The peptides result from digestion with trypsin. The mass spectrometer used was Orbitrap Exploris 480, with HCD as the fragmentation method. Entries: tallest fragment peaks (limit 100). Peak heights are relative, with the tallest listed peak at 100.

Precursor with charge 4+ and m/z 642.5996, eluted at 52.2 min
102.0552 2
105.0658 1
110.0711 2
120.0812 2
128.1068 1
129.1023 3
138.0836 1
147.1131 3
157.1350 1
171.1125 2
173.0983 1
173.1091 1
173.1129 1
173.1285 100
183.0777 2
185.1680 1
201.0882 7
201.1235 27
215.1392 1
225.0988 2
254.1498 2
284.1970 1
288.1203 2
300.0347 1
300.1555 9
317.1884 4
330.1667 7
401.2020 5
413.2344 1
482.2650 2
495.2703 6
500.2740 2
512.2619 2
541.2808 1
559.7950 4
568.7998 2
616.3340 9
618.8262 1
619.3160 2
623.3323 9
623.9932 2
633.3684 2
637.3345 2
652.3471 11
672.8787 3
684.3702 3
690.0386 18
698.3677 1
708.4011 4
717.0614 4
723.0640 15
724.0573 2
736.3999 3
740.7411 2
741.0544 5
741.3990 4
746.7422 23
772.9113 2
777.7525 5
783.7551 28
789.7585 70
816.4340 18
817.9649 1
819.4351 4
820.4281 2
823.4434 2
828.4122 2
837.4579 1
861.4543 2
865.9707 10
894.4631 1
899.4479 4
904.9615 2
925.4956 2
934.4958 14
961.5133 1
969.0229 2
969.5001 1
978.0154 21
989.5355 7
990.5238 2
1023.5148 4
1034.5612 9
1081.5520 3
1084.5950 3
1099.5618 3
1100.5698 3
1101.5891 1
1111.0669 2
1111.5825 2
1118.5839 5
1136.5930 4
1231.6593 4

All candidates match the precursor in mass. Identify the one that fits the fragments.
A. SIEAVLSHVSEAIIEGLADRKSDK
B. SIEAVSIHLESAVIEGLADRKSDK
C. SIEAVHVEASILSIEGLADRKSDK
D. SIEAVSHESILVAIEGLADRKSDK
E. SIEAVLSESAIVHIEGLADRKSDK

It's A: SIEAVLSHVSEAIIEGLADRKSDK. b and y ions matched in the spectrum: 29 for A, 24 for B, 25 for C, 19 for D and 24 for E.

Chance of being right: 99%
Peak labels:
* 102.06 = immonium E
* 110.07 = immonium H
* 129.10 = y1-H2O
* 147.11 = y1
* 171.11 = int. AV
* 173.13 = a2
* 183.08 = int. EA-H2O
* 201.09 = int. EA
* 201.12 = b2
* 225.10 = int. SH
* 284.20 = int. AVL
* 288.12 = int. SEA
* 300.16 = int. EAV
* 317.19 = y5++
* 330.17 = b3
* 401.20 = b4
* 482.27 = b5-H2O
* 495.27 = y9++
* 500.27 = b5
* 559.80 = y10++
* 616.33 = y11++
* 623.33 = y17+++
* 633.37 = y5
* 652.35 = y18+++
* 672.88 = y12++
* 690.04 = y19+++
* 708.40 = y13++
* 723.06 = y20+++
* 746.74 = y21+++
* 772.91 = y14++
* 789.76 = y22+++
* 816.43 = y15++
* 819.44 = y7
* 837.46 = b8
* 865.97 = y16++
* 925.50 = y17-H2O++
* 934.50 = y17++
* 969.50 = y18-NH3++
* 978.02 = y18++
* 989.54 = y9
* 1034.56 = y19++
* 1100.57 = y10-H2O
* 1101.59 = b21-NH3++
* 1118.58 = y10
* 1231.66 = y11